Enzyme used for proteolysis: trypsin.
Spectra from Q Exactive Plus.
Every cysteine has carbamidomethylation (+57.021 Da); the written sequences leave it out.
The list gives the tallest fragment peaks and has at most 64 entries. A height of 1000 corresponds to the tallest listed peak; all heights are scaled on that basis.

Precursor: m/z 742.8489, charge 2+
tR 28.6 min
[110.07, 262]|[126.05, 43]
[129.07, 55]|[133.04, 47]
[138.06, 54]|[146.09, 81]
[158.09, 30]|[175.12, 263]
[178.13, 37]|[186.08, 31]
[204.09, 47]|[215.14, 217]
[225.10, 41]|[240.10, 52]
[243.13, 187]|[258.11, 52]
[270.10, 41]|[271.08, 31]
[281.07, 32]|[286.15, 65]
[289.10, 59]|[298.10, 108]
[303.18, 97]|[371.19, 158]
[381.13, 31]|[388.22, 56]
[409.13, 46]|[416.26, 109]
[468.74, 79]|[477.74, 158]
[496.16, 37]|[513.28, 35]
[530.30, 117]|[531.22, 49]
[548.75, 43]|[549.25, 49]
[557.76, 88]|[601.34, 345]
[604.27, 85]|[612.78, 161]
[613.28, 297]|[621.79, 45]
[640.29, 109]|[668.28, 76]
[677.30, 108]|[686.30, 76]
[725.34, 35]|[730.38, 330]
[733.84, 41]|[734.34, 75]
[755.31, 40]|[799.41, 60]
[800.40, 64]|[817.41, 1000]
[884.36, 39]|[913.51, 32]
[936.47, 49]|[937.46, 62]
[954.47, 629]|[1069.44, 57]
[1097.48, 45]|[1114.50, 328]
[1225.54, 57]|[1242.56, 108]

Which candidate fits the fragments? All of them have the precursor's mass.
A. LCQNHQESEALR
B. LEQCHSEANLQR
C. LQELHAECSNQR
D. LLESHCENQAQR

B fits best. Matches (b and y ions) = 2 for A, 21 for B, 6 for C and 3 for D.

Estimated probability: 99%
Explained peaks: y7 817.41 | y8 954.47 | y5 601.34 | y6 730.38 | y9 1114.50 | y10-17^2 613.28 | y1 175.12 | H immonium 110.07 | a2 215.14 | b2 243.13 | y10-18^2 612.78 | y8^2 477.74 | b3 371.19 | y4 530.30 | y3 416.26 | a5 640.29 | internal CH 298.10 | y10 1242.56 | y11-18^2 677.30 | y2 303.18 | y9^2 557.76 | y8-18^2 468.74 | b5 668.28 | y11^2 686.30 | precursor-17^2 734.34 | y2-17 286.15 | y7-17 800.40 | y8-17 937.46 | y7-18 799.41 | internal QC 289.10 | b9 1069.44 | y10-17 1225.54 | internal EQ 258.11 | internal EQ-18 240.10 | y9-17^2 549.25 | y8-18 936.47 | b4 531.22 | C(cam) immonium 133.04 | y9-17 1097.48 | y10^2 621.79 | y9-18^2 548.75 | precursor-18^2 733.84 | internal CH-28 270.10 | internal HS 225.10 | b6 755.31 | b7 884.36 | y4-17 513.28 | y1-17 158.09